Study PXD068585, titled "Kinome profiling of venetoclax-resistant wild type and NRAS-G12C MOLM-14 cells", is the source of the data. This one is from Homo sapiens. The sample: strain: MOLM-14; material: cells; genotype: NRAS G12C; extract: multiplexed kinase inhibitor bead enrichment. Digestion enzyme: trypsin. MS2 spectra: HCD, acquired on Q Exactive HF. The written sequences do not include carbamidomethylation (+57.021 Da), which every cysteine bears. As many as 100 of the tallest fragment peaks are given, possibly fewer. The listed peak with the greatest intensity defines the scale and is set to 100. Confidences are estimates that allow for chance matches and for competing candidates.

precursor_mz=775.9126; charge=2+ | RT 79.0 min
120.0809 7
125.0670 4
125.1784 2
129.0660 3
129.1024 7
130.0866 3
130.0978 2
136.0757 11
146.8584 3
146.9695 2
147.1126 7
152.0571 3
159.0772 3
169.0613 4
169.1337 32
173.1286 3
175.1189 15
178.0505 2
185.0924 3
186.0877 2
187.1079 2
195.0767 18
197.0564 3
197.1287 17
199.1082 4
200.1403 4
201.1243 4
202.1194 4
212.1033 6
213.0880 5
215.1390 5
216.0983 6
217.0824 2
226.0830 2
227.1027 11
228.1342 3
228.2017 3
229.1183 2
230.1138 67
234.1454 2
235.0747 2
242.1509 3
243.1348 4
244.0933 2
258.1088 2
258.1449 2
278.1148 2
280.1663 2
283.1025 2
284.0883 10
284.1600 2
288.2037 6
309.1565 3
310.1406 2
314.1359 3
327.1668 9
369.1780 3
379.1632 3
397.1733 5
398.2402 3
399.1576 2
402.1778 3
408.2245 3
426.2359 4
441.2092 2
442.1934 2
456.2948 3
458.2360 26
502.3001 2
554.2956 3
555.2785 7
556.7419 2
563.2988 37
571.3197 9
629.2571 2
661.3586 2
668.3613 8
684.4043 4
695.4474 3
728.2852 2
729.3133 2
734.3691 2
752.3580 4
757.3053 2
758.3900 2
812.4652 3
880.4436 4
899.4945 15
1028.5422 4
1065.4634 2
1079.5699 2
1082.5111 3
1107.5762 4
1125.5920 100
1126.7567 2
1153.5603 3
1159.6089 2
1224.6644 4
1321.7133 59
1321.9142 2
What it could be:
  TQPVPESQLLPGQ[Deamidated]R: 0.95
Mods: deamidation on Q13
Elemental formula: C67H111N19O23
Theoretical neutral mass: 1549.8100 Da
Share of listed intensity explained: 69%
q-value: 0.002
Protein's organism: Homo sapiens
Fragment matches: 169.1337 [PV-CO internal], 175.1189 [y_1], 197.1287 [PV internal], 199.1082 [PE-CO internal], 202.1194 [a_2], 212.1033 [b_2-H2O], 213.0880 [b_2-NH3], 216.0983 [SQ internal], 217.0824 [ES internal], 227.1027 [PE internal], 230.1138 [b_2], 242.1509 [QL internal], 309.1565 [b_3-H2O], 310.1406 [b_3-NH3], 314.1359 [PES internal], 327.1668 [b_3], 398.2402 [a_4], 408.2245 [b_4-H2O], 426.2359 [b_4], 441.2092 [y_4-NH3], 442.1934 [PESQ internal], 458.2360 [y_4], 554.2956 [y_5-NH3], 555.2785 [PESQL internal], 563.2988 [y_10++], 571.3197 [y_5], 661.3586 [y_12++], 668.3613 [PESQLL internal], 684.4043 [y_6], 812.4652 [y_7], 899.4945 [y_8], 1028.5422 [y_9], 1107.5762 [y_10-H2O], 1125.5920 [y_10], 1224.6644 [y_11], 1321.7133 [y_12]